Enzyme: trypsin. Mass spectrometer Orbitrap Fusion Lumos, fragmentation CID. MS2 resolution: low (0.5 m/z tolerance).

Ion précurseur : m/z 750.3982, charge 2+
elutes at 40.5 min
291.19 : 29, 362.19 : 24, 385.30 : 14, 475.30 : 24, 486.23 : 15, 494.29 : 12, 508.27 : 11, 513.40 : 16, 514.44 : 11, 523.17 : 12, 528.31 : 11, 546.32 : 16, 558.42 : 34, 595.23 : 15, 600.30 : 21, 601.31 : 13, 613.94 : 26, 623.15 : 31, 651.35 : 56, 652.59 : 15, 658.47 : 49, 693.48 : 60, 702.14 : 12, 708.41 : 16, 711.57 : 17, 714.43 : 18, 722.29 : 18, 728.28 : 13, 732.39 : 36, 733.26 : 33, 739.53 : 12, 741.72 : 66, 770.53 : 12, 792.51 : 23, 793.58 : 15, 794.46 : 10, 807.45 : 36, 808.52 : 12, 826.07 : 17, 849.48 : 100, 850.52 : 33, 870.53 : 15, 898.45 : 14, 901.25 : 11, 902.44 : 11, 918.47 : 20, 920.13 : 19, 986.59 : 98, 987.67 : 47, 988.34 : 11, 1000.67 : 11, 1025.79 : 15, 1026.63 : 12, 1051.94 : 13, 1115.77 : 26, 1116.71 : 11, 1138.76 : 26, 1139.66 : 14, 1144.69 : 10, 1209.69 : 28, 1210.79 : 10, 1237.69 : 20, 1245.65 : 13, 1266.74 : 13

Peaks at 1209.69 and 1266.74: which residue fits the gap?
The gap comes to 57.05. The residue that fits is glycine (G), residue mass 57.02.

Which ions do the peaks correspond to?
291.19 y3, 362.19 y4, 475.30 y5, 546.32 y6, 693.48 y7, 792.51 y8, 849.48 y9, 986.59 y10, 1115.77 y11, 558.42 y11++, 623.15 y12++, 658.47 y13++, 385.30 b4, 651.35 b6, 708.41 b7, 807.45 b8, 1138.76 b11, 1209.69 b12, 1266.74 b13, 486.23 a5, 741.72 prec-H2O++, 793.58 y8 M+1, 808.52 b8 M+1, 850.52 y9 M+1, 987.67 y10 M+1, 1116.71 y11 M+1, 1139.66 b11 M+1, 1210.79 b12 M+1

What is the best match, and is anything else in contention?
ALAEEHGVFALAGSK - 99%

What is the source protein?
ATP-binding protein (H641_02242, U1FF71), residues 32 to 46; it is shared, with other genes numbering 1.

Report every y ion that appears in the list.
y3, y4, y5, y6, y7, y8, y9, y10, y11, y12 and y13.

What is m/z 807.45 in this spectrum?
The peak at m/z 807.45 is the ion b8, which here means the first 8 residues (ALAEEHGV), charge 1+.

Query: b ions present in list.
b4, b6, b7, b8, b11, b12 and b13.